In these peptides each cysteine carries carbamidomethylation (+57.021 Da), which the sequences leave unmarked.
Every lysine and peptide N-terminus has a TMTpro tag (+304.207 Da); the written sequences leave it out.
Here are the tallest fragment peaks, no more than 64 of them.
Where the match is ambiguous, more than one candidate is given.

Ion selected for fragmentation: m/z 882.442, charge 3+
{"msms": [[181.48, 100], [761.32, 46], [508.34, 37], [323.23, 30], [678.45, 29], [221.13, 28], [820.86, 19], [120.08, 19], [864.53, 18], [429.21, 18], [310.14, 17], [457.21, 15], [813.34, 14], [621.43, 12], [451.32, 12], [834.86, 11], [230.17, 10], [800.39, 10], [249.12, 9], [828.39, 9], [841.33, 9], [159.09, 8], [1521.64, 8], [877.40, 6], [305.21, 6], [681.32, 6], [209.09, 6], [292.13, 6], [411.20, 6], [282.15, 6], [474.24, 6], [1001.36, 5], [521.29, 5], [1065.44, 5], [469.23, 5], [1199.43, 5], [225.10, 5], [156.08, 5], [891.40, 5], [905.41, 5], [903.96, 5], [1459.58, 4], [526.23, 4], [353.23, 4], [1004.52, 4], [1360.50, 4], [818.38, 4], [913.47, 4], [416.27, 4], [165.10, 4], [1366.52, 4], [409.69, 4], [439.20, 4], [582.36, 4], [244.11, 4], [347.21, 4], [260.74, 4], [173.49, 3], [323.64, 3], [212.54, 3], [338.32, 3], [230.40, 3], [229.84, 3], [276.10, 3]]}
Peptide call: Q[Ammonia-loss]PTFCSHCTDFIWGIGK
Chance of being right: 35%
Neutral mass: 2644.304 Da
Ions assigned: 120.08 = immonium F, 159.09 = immonium W, 305.21 = intact tag, 451.32 = y1, 508.34 = y2, 621.43 = y3, 678.45 = y4, 761.32 = b10(2+), 834.86 = b11(2+), 864.53 = y5, 891.40 = b12(2+), 1521.64 = b10

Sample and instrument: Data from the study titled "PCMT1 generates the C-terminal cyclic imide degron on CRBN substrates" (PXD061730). Species in the dataset: Homo sapiens and Mus musculus. Experimental condition: run type: fraction series; material: hippocampus; tmt channels: wild type and Crbn knockout mice (4 each); fraction: 7. The enzyme used for digestion was trypsin. The mass spectrometer used was Orbitrap Eclipse, with HCD as the fragmentation method.